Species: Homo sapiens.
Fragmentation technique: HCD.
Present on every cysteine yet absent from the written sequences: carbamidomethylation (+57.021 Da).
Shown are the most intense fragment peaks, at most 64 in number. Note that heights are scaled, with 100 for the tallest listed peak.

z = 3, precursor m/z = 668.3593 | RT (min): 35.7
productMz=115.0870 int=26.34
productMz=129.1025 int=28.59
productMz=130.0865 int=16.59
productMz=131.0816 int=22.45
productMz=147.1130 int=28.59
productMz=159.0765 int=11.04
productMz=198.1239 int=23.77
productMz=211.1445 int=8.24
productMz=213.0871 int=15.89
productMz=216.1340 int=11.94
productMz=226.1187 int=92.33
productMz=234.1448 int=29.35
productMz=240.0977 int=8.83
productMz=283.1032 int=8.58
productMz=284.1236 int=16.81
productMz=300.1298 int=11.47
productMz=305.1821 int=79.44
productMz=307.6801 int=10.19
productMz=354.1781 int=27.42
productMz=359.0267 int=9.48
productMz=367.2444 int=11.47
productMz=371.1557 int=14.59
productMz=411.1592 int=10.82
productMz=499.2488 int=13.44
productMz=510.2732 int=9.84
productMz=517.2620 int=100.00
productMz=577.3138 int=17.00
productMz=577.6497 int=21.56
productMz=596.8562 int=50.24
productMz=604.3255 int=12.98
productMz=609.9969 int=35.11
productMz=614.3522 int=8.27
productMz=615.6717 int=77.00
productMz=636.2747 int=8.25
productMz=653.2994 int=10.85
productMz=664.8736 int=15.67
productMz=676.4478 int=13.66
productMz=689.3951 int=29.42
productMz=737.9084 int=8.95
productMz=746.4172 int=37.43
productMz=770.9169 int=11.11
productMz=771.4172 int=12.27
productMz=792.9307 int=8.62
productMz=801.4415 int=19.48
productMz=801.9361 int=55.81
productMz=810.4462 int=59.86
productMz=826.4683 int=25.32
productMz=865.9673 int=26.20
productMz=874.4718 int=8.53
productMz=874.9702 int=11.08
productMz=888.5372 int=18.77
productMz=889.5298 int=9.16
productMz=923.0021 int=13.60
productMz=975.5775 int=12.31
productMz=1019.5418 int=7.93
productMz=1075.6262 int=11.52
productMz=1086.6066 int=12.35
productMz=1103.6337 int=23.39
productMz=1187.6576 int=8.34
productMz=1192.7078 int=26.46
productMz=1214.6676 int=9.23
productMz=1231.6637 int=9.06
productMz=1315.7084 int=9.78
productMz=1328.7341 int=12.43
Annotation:
y(1): 147.1130
y(2): 234.1448
y(3): 305.1821
y(5): 517.2620
y(8): 826.4683
y(11): 1192.7078
y(11)++: 596.8562
y(13)++: 689.3951
y(14)++: 746.4172
y(15)++: 810.4462
y(16)++: 874.4718
y(17)++: 923.0021
y(17)+++: 615.6717
b(2): 159.0765
y(1)-H2O: 129.1025
y(1)-NH3: 130.0865
y(2)-H2O: 216.1340
y(5)-H2O: 499.2488
y(14)-NH3++: 737.9084
y(15)-H2O++: 801.4415
y(15)-NH3++: 801.9361
y(16)-NH3++: 865.9673
a(2): 131.0816
PQ-CO internal: 198.1239
PL internal: 211.1445
PD internal: 213.0871
PQ internal: 226.1187
PDA internal: 284.1236
QNG internal: 300.1298
PQQ internal: 354.1781
PLR internal: 367.2444
PDAS internal: 371.1557
PQQNGQ internal: 653.2994
PLRPLV internal: 676.4478
y(16)++ iso1: 874.9702
Match: SAPQQNGQPLRPLVPDASK
Match probability: 99%
Modified residues: none
Formula: C86H143N27O28
Theoretical neutral mass: 2002.0596 Da
Share of listed intensity explained: 73%
Cleavages seen: 11 of 18
Protein match: PDZ and LIM domain protein 7 (PDLIM7, Q9NR12)
Protein's organism: Homo sapiens